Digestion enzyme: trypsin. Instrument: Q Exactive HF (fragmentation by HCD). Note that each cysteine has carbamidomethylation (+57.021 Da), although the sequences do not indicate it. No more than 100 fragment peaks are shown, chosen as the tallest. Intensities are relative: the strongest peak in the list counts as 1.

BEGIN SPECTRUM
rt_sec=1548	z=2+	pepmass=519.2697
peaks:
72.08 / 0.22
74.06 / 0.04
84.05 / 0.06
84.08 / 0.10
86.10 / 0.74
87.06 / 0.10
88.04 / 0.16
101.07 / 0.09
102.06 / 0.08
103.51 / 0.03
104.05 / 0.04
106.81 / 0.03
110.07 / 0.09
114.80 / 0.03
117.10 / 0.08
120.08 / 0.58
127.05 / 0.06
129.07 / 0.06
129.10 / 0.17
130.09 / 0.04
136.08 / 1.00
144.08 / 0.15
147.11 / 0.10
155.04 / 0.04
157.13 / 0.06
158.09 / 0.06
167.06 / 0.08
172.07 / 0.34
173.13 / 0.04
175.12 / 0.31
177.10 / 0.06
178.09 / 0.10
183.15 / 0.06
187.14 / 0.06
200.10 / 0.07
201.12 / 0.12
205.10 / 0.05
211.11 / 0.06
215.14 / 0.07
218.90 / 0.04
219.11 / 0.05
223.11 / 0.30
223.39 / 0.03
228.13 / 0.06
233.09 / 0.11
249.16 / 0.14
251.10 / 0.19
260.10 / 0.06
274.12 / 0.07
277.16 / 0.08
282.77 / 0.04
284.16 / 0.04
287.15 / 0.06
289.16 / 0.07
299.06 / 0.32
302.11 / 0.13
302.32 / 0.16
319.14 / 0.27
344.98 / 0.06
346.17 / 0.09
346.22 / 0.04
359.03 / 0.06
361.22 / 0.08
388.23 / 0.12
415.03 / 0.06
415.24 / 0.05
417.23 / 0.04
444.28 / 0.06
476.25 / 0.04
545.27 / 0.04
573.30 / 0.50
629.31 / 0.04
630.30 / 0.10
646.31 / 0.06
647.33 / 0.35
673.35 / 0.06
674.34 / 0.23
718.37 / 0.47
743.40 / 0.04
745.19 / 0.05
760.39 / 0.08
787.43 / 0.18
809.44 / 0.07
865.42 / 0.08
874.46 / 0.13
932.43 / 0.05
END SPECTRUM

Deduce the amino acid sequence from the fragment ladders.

A neutral mass of 1036.525 Da follows from the precursor at m/z 519.2697 with charge 2+.

y ladder (C-terminus first), start = water + proton (19.018):
y1 175.12: +156.10 = R
y3 361.22: +186.10 = a gap that fits S + V (order open)
y4 476.25: +115.03 = D
y5 573.30: +97.05 = P
y6 674.34: +101.04 = T
y7 787.43: +113.09 = L/I
y8 874.46: +87.03 = S
The last y ion falls 163.07 short of MH+, which corresponds to Y

What the steps support is YSLTPD[186.10 Da]R; they leave the rest open. Any L could be I.

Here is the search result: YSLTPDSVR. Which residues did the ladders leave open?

186.10 Da is SV, whose residues add up to 186.100.
Its calculated mass is 1036.519 Da, and the precursor gives 1036.525.

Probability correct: 0.90
Ions assigned:
immonium V: 72.08
immonium T: 74.06
immonium L/I: 86.10
immonium D: 88.04
immonium Y: 136.08
y1-NH3: 158.09
y1: 175.12
a2: 223.11
b2-H2O: 233.09
b2: 251.10
y5 2+: 287.15
b3-H2O: 346.17
y3: 361.22
y4: 476.25
y5: 573.30
y6: 674.34
y7: 787.43
y8: 874.46
Probably co-isolated: NGFAQMVNR (2+, m/z 518.75): b2 172.07, y2 289.16, b3 319.14, y3 388.23, y5 647.33, y6 718.37